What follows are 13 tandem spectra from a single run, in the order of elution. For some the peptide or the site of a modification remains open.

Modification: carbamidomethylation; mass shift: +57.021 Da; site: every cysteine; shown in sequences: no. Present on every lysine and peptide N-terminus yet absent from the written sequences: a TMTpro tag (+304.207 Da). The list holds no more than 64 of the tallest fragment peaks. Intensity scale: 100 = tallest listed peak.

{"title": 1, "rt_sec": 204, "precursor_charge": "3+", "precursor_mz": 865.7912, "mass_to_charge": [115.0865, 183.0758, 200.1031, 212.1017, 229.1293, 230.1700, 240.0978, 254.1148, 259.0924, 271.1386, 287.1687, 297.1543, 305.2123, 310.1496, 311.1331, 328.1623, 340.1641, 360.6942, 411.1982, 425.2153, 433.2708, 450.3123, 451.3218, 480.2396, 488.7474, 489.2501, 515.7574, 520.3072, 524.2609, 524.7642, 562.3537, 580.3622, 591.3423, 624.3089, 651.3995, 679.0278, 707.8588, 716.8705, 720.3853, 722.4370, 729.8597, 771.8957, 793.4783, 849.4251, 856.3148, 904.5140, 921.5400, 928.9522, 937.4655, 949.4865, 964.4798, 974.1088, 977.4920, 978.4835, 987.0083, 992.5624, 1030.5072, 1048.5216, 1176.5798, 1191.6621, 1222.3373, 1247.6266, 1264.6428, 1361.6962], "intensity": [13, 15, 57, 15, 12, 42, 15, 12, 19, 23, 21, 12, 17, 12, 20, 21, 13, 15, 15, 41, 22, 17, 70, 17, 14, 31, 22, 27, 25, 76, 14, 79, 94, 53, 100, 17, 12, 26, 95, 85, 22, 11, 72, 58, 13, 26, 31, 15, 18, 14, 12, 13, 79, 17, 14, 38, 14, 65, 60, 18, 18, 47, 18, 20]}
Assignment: QSAEEQAQARAQ(deam)AQAAAEK
Confidence: 60%
Not ruled out: QSAEEQAQ(deam)ARAQAQAAAEK, 25%
Protein: Plectin (PLEC, Q15149); Taxon: Homo sapiens
Fragment matches, taking the likeliest candidate: y1 451.32; y2 580.36; y3 651.40; y4 722.44; y5 793.48; y6 921.54; y7 992.56; b1 433.27; b2 520.31; b3 591.34; b4 720.39; b5 849.43; b6 977.49; b7 1048.52; b8 1176.58; b9 1247.63; b15++ 937.47; y2-H2O 562.35; y6-NH3 904.51; b7-H2O 1030.51; b15-NH3++ 928.95; b16-NH3++ 964.48; a6 949.49; internal QA 200.10; internal EE 259.09; internal AQA 271.14; internal QAQ 328.16; tag ion 305.21

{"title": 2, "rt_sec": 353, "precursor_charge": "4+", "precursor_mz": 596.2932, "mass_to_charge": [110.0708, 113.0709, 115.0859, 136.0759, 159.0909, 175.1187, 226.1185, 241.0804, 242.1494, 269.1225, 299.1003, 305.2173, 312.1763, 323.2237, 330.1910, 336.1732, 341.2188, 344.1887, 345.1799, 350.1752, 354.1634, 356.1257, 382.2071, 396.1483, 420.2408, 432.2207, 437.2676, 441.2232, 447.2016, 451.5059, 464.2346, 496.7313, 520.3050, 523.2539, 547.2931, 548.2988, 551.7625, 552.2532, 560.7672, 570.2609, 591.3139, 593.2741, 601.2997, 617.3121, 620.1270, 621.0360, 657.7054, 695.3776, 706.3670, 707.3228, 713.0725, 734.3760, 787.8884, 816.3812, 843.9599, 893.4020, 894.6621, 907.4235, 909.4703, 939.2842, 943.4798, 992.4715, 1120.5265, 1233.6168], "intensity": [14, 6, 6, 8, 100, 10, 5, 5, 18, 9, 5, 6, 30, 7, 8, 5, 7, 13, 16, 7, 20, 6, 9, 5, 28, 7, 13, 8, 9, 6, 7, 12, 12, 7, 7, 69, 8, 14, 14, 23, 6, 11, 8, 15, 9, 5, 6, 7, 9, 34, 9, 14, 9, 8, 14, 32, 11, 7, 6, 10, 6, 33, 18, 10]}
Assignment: DQWEERIQVWHEEHR selected as M+1
Confidence: 65%
Not ruled out: DQWEERIQ(deam)VWHEEHR, 20%; DQ(deam)WEERIQVWHEEHR, 5%
The 1 Da shift has two readings: isotope or deamidation.
Protein: Moesin (MSN, P26038); Taxon: Homo sapiens
Fragment matches, taking the likeliest candidate: y1 175.12; y2 312.18; y3 441.22; y4 570.26; y5 707.32; y5++ 354.16; y6 893.40; y6++ 447.20; y7++ 496.73; y8 1120.53; y8++ 560.77; y9 1233.62; y9++ 617.31; b1 420.24; b2 548.30; b3 734.38; b5 992.47; y4-H2O 552.25; y8-H2O++ 551.76; a2 520.31; internal IQ 242.15; internal IQV 341.22; internal HEE 396.15; Imm-H 110.07; Imm-W 159.09

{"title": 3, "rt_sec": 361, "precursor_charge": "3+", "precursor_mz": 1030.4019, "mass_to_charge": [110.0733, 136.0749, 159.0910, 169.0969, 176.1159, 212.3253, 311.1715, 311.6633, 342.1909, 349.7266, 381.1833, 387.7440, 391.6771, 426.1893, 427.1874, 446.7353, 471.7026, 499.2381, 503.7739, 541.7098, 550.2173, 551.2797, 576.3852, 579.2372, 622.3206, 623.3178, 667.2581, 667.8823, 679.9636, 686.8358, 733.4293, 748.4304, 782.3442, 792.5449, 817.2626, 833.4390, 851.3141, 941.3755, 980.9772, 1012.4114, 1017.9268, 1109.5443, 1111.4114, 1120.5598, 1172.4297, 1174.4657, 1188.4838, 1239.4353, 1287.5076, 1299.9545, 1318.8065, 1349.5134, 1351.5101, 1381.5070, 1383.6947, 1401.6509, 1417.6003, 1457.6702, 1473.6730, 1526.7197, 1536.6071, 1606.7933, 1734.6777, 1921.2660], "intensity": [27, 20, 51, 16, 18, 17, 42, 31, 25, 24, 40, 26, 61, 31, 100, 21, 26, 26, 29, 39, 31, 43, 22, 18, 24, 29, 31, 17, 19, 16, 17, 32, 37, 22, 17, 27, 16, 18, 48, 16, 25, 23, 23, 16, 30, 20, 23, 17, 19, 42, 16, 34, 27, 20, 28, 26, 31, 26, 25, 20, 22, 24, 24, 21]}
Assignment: MDACCCSVGAAWGTEECEECPM(ox)R selected as M+3
Confidence: 55%
Not ruled out: MDACCCSVGAAWGTEECEECP(ox)MR selected as M+3, 5%; none of these, 40%
The doubt is over which residue is modified.
Fragment matches, taking the likeliest candidate: y4 579.24; b2 551.28; b3 622.32; b4 782.34; y11-CH4SO 1349.51; y15-CH4SO 1734.68; Imm-W 159.09

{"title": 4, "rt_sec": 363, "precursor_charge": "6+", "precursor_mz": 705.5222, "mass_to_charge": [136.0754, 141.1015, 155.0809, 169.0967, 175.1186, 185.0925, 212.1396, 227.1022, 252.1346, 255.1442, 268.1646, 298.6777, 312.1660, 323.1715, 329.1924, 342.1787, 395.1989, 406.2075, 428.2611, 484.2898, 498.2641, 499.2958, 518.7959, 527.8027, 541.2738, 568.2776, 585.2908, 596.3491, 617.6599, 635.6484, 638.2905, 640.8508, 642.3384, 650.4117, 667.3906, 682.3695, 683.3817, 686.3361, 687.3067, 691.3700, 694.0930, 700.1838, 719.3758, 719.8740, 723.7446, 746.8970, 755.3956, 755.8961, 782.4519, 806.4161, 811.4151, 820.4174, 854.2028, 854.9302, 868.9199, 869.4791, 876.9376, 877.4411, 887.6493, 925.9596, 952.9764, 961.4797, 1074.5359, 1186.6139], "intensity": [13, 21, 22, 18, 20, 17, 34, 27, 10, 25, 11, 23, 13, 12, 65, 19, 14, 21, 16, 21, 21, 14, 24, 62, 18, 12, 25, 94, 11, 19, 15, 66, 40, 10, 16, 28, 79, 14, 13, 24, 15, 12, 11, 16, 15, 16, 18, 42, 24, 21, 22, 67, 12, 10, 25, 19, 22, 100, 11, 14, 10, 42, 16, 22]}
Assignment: DKDSPETEENPAPEPRSATEPGPPGYSVSPAVPGR selected as M+2
Confidence: 70%
Not ruled out: DKDSPETEEN(deam)PAPEPRSATEPGPPGYSVSPAVPGR selected as M+1, 30%
The 1 Da shift has two readings: isotope or deamidation.
Protein: Hepatic and glial cell adhesion molecule (HEPACAM, Q14CZ8); Taxon: Homo sapiens
Fragment matches, taking the likeliest candidate: y1 175.12; y3 329.19; y4 428.26; y5 499.30; y6 596.35; y6++ 298.68; y7 683.38; y8 782.45; y9 869.48; y12 1186.61; y13++ 642.34; y15++ 719.38; b3++ 484.29; b4++ 527.80; b6++ 640.85; b7++ 691.37; b8++ 755.90; b9++ 820.42; b10++ 877.44; b11++ 925.96; b12++ 961.48; b14++ 1074.54; y3-NH3 312.17; y12-NH3++ 585.29; b4-H2O++ 518.80; b7-H2O++ 682.37; b8-H2O++ 746.90; b9-H2O++ 811.42; b10-NH3++ 868.92; b12-NH3++ 952.98; internal PA-CO 141.10; internal PG 155.08; internal PA 169.10; internal SP 185.09; internal PE 227.10; internal PGP 252.13; internal PAV 268.16; internal PGPPG 406.21; Imm-Y 136.08; y15++ M+1 719.87

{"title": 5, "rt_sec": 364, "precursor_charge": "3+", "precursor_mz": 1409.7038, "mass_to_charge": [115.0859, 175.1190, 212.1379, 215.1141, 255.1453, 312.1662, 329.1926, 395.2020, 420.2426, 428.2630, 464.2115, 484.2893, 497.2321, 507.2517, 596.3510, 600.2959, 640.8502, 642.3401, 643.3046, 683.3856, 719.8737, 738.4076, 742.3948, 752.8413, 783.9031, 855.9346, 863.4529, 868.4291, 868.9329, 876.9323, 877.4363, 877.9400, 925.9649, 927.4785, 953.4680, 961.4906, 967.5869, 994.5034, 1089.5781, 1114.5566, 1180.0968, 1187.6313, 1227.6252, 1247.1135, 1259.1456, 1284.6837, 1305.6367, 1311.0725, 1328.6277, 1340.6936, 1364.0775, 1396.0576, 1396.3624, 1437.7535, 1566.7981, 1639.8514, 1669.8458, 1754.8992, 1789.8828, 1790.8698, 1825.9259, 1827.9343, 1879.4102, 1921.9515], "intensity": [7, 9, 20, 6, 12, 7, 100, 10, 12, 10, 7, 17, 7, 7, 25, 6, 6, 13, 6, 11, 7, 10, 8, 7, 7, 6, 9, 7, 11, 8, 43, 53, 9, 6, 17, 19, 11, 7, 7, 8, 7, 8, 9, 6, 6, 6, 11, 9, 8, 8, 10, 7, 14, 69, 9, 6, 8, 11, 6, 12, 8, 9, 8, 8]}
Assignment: DKDSPETEENPAPEPRSATEPGPPGYSVSPAVPGR selected as M+1
Confidence: 75%
Not ruled out: DKDSPETEEN(deam)PAPEPRSATEPGPPGYSVSPAVPGR, 20%
The 1 Da shift has two readings: isotope or deamidation.
Protein: Hepatic and glial cell adhesion molecule (HEPACAM, Q14CZ8); Taxon: Homo sapiens
Fragment matches, taking the likeliest candidate: y1 175.12; y3 329.19; y4 428.26; y6 596.35; y7 683.39; y11 1089.58; y13++ 642.34; y14 1340.69; y15 1437.75; y16 1566.80; y16++ 783.90; y19 1825.93; b1 420.24; b3 967.59; b3++ 484.29; b6++ 640.85; b9 1639.85; b10++ 877.44; b11++ 925.96; b12 1921.95; b12++ 961.49; y2-NH3 215.11; y3-NH3 312.17; y24-NH3++ 1180.10; b10-H2O++ 868.43; b10-NH3++ 868.93; b15-NH3++ 1114.56; b10++ M+1 877.94

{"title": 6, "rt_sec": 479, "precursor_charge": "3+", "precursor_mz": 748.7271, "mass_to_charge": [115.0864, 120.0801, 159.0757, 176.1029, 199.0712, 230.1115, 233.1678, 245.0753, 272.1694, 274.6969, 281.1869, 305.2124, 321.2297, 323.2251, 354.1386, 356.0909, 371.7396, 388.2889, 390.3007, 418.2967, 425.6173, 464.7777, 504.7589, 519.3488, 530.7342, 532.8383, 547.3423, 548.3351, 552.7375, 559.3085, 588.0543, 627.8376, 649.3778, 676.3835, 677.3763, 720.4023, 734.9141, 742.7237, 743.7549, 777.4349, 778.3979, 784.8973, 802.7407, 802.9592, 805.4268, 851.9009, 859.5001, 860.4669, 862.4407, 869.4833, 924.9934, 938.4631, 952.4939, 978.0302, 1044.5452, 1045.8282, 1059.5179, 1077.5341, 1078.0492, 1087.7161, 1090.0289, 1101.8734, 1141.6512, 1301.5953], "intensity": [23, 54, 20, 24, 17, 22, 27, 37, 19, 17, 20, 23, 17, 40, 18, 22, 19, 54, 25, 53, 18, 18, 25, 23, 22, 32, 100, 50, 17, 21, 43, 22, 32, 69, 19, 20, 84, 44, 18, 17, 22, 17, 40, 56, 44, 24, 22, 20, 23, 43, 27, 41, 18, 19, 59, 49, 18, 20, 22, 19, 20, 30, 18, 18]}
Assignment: LEEEGQSLKDEMAR(cit)
Confidence: 90%
Not ruled out: none
Mass error: -0.3 ppm; Protein: Glial fibrillary acidic protein (GFAP, P14136); Taxon: Homo sapiens
Fragment matches: y1 176.10; y8++ 627.84; y11++ 784.90; b1 418.30; b2 547.34; b3 676.38; b4 805.43; b5 862.44; b7 1077.53; b10++ 869.48; y1-NH3 159.08; y2-NH3 230.11; b7-H2O 1059.52; b9-H2O++ 802.96; b10-H2O++ 860.47; b11-H2O++ 924.99; a1 390.30; a2 519.35; a4 777.43; precursor-H2O+++ 742.72; internal KDE 677.38; tag ion 305.21

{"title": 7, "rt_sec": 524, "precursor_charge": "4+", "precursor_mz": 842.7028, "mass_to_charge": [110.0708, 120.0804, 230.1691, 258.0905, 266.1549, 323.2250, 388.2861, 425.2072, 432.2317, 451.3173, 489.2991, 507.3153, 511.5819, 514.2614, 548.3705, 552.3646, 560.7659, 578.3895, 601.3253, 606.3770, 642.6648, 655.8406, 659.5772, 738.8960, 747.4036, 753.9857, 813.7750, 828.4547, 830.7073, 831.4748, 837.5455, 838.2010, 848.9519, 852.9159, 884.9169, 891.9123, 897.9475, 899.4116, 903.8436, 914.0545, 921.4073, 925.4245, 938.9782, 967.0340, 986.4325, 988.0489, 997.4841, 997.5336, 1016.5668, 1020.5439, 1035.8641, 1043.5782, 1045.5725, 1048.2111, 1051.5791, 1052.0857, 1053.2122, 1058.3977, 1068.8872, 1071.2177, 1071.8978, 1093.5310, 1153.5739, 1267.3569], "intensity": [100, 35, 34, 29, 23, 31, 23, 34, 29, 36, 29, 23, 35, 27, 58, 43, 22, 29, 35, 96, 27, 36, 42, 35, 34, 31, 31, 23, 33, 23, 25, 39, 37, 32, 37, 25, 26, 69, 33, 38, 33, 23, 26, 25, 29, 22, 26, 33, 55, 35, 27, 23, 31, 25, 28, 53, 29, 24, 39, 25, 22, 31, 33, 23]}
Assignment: TTVPCVTHAGFCCPLVVTM(ox)RPIPK selected as M+2
Confidence: 40%
Not ruled out: TTVPCVTHAGFCCPLVVTMRP(ox)IPK selected as M+2, 10%; TTVPCVTHAGFCCP(ox)LVVTMRPIPK selected as M+2, 5%; none of these, 45%
The doubt is over which residue is modified.
Fragment matches, taking the likeliest candidate: y1 451.32; y2 548.37; b2 507.32; b3 606.38; b2-H2O 489.30; b7-H2O 1045.57; b10-H2O++ 655.84; b17-H2O++ 1093.53; a3 578.39; Imm-H 110.07; Imm-F 120.08

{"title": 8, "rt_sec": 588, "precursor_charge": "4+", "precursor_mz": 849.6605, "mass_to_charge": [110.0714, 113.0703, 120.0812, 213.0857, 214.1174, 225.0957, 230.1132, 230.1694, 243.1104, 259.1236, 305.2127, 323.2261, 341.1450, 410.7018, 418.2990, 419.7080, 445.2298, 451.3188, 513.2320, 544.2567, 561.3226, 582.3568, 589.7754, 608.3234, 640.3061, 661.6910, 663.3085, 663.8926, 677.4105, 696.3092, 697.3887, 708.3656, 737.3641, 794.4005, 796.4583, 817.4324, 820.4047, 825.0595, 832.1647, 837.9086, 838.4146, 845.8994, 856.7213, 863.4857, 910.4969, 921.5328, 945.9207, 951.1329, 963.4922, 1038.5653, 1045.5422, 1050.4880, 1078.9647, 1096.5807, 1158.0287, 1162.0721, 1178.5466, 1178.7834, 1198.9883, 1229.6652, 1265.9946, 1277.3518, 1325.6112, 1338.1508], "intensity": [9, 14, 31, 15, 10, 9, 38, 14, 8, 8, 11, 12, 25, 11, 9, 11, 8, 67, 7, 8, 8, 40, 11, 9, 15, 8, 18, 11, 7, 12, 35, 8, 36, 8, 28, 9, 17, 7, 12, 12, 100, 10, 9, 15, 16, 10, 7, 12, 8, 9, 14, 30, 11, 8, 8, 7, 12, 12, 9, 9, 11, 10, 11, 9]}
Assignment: ESSETPDQFMTADETRN(deam)LQNVDMK
Confidence: 80%
Not ruled out: none of these, 20%
Fragment matches: y1 451.32; y2 582.36; y3 697.39; y4 796.46; y5 910.50; y6 1038.57; b3 608.32; b4 737.36; b5 838.41; b7 1050.49; b8 1178.55; b9 1325.61; b5-H2O 820.40; internal PD 213.09; internal NV 214.12; internal QN 243.11; internal PDQ 341.15; Imm-F 120.08; tag ion 305.21

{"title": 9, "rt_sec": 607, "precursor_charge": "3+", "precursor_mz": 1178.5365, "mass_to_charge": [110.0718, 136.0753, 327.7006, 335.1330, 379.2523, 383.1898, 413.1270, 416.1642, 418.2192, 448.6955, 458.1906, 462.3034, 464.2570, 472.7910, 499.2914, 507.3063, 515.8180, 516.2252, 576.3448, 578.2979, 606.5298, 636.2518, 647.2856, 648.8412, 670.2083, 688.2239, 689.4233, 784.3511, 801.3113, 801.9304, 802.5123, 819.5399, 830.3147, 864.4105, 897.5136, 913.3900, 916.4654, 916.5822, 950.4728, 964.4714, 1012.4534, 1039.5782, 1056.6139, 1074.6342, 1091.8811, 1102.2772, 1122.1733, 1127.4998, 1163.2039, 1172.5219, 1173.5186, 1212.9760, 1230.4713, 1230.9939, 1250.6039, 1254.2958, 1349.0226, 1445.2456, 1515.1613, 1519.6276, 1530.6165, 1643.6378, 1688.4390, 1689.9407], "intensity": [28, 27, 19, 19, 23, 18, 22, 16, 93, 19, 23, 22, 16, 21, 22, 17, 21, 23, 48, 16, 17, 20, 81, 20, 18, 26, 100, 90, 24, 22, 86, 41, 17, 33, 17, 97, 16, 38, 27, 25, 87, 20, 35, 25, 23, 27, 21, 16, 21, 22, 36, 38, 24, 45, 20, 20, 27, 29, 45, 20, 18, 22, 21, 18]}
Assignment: RN(deam)LLRNPCGEEDLEGWCDVEHGGDGWR selected as M+2
Confidence: 80%
Not ruled out: none of these, 20%
Fragment matches: y3 418.22; y6 647.29; y7 784.35; y8 913.39; y9 1012.45; y10 1127.50; y13 1530.62; y21++ 1230.47; b2 576.34; b3 689.42; b4 802.51; y4-NH3 516.23; internal PCGEED 688.22; Imm-H 110.07

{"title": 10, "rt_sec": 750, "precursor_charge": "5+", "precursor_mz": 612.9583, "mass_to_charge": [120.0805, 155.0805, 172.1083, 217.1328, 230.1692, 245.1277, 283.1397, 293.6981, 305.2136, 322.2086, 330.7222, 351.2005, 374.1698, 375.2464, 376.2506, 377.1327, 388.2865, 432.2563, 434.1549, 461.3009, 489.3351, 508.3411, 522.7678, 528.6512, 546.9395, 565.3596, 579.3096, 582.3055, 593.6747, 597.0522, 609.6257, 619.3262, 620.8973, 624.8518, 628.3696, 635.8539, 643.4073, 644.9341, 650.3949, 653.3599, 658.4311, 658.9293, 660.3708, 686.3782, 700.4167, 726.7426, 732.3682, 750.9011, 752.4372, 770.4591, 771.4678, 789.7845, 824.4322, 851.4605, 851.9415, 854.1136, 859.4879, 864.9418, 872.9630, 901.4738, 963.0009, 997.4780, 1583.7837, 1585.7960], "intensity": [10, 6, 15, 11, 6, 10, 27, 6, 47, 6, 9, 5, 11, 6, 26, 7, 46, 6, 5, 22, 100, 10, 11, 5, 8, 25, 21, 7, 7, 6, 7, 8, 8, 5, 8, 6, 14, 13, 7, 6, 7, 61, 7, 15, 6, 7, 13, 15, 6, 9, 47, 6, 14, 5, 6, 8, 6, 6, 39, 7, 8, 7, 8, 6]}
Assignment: no reliable match

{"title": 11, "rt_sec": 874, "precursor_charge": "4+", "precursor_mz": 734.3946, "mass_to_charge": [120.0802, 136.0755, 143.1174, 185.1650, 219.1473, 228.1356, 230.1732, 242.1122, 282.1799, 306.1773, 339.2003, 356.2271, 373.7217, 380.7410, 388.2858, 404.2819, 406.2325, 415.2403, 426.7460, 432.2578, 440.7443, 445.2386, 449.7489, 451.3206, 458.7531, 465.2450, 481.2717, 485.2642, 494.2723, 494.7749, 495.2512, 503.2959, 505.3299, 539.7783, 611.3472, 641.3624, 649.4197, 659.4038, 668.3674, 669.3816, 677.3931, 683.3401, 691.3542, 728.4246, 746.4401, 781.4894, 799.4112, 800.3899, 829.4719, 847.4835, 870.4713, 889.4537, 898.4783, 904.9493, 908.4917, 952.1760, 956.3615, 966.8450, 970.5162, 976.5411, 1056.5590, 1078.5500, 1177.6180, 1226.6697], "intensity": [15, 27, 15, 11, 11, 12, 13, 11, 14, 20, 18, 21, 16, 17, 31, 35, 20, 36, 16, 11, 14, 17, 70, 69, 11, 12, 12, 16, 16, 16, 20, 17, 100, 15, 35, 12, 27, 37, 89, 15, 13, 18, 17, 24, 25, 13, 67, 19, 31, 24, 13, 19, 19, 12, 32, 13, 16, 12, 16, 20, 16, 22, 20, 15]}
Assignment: VTPGSTCAVFGLGGVGLSAVMGCK selected as M+1
Confidence: 99%
Not ruled out: none
Fragment matches: y1 451.32; y2 611.35; y2++ 306.18; y3 668.37; y4 799.41; y5 898.48; y5++ 449.75; y6++ 485.26; y7 1056.56; y9 1226.67; b1 404.28; b2 505.33; b4 659.40; b5 746.44; b6 847.48; b8 1078.55; b9 1177.62; y15-NH3++ 870.47; b5-H2O 728.42; b6-H2O 829.47; internal GLG 228.14; internal PGS 242.11; Imm-F 120.08

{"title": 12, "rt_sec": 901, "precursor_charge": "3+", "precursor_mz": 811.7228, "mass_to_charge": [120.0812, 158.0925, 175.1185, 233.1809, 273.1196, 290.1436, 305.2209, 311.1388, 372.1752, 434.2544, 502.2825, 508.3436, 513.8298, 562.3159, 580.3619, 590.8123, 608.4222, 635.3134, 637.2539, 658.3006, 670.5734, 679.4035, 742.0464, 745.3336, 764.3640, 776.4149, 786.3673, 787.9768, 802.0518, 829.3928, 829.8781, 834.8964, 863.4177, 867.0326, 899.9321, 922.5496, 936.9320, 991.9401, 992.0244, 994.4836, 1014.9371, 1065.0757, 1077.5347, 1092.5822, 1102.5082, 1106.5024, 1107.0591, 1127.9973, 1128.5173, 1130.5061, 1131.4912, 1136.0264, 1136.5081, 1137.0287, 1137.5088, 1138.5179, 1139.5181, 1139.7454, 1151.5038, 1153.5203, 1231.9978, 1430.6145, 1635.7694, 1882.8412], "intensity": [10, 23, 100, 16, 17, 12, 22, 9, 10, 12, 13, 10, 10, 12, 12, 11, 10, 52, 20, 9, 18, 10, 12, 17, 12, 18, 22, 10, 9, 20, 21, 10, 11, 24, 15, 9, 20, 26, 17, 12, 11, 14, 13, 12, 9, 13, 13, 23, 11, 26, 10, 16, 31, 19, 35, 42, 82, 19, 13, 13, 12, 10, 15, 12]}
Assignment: EQVDAALGAEEMVEMLTDR with a sodium ion in place of a proton (+21.982 Da); the site is not settled
Confidence: 90%
Not ruled out: none
Protein: Dynactin subunit 1 (DCTN1, Q14203); Taxon: Homo sapiens
Fragment matches: y1 175.12; y2 290.14; y5 635.31; y6 764.36; y7 863.42; y8 994.48; y15++ 829.39; b1 434.25; b2 562.32; b4 776.41; y1-NH3 158.09; y2-NH3 273.12; y9-NH3 1106.50; y18-NH3++ 991.94

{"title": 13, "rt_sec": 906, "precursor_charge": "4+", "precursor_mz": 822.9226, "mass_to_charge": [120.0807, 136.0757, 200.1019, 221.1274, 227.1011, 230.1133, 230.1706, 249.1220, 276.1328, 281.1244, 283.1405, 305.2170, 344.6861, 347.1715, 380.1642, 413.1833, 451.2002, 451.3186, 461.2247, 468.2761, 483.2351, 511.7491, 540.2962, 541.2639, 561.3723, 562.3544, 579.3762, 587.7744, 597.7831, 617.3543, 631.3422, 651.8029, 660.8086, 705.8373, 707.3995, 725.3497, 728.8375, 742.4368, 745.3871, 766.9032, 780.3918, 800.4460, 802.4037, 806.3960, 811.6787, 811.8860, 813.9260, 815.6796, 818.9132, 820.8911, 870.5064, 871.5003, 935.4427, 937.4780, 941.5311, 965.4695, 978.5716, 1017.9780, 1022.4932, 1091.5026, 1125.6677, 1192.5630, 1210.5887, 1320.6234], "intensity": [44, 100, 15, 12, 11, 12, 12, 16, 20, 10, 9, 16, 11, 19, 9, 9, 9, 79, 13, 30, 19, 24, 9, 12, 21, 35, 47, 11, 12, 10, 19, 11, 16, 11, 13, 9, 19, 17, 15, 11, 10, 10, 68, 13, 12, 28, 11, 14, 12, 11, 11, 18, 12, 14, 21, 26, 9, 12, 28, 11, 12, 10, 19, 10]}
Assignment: YYGGGYGSTQATFMVFQALAQYQK selected as M+1
Confidence: 99%
Not ruled out: none
Fragment matches: y1 451.32; y2 579.38; y3 742.44; y4 870.51; y5 941.53; y7 1125.67; b1 468.28; b2 631.34; b4 745.39; b5 802.40; b6 965.47; b7 1022.49; b9 1210.59; y2-H2O 561.37; y2-NH3 562.35; b8-H2O 1091.50; b9-H2O 1192.56; b10-H2O 1320.62; a6 937.48; internal QA 200.10; internal TF-CO 221.13; internal TQ 230.11; internal TF 249.12; internal FQ 276.13; internal FQA 347.17; internal TFM 380.16; internal ATFM 451.20; Imm-F 120.08; Imm-Y 136.08; tag ion 305.22

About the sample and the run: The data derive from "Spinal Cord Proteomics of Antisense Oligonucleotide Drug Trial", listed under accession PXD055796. The biological material was derived from Homo sapiens. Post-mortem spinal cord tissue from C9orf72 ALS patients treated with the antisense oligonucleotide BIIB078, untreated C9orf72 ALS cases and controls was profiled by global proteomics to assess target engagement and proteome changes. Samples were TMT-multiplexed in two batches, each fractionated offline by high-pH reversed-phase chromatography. Sample conditions: run type: fraction series; material: spinal cord tissue; extract: high-pH reversed-phase peptide fraction; fraction: 43. Digestion of the proteins employed trypsin. Fragmentation by HCD; spectra measured on Orbitrap Astral.